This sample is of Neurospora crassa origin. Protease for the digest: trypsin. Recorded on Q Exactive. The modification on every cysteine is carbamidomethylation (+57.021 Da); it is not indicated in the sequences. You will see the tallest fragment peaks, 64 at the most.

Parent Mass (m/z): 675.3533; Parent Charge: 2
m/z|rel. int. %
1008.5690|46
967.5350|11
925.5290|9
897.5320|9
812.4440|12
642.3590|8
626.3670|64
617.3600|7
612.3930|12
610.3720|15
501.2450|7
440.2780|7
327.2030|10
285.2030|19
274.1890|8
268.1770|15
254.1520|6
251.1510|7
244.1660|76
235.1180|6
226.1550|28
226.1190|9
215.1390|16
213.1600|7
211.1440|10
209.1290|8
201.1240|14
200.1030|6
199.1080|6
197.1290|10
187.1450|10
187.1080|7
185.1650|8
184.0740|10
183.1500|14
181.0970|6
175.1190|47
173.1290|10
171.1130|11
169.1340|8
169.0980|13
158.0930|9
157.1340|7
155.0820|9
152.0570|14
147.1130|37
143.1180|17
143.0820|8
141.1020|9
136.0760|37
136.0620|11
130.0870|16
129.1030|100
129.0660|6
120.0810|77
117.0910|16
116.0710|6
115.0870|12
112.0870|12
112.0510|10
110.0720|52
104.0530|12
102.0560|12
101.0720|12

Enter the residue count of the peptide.
11 amino acid residues.

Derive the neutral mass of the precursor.
By the relation M = (m/z − 1.00728) × 2, M is 1348.692 Da.

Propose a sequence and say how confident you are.
KRPLDAMLT[Phospho]PK (99%)

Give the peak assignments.
imm(M) 104.0530 | imm(R-NH3) 112.0870 | y1-H2O+ 129.1030 | y1-NH3+ 130.0870 | y1+ 147.1130 | y2-H2O+ 226.1550 | y2+ 244.1660 | b2-NH3+ 268.1770 | b2+ 285.2030 | y3-H3PO4+ 327.2030 | b5+ 610.3720 | precursor-H3PO4++ 626.3670 | y6-H3PO4+ 642.3590 | b7+ 812.4440 | a8+ 897.5320 | b8+ 925.5290 | y9-H3PO4+ 967.5350 | b9-H3PO4+ 1008.5690

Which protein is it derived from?
Mitotic spindle checkpoint component mad3 (NCU10043, V5IRN2), residues 432 to 442.

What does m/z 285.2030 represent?
The ion at m/z 285.2030 is b2+, corresponding to the first 2 residues (KR), charge 1+.